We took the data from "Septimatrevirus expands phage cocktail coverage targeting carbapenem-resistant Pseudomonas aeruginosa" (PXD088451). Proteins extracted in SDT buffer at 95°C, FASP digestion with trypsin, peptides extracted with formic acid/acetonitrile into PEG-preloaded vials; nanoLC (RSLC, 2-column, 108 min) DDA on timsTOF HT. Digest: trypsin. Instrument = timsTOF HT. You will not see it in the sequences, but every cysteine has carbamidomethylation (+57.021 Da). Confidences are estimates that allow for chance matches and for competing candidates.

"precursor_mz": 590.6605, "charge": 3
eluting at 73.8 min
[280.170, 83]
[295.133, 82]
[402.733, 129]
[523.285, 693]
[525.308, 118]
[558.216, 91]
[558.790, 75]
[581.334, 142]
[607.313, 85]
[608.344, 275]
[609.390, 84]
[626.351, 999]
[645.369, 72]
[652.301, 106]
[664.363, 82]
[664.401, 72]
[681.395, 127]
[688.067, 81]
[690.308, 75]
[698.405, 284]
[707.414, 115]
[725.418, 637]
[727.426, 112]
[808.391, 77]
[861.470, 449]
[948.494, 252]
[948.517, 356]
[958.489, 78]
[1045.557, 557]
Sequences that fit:
  KAEPVTVPSYIN[-17.0265]DIIK - unlikely, 35%
Annotation: 698.405 is y6, 861.470 is y7, 948.494 is y8, 1045.557 is y9, 523.285 is y9++, 525.308 is b5, 626.351 is b6, 725.418 is b7, 664.363 is y12-NH3++, 608.344 is b6-H2O, 707.414 is b7-H2O, 402.733 is b8-H2O++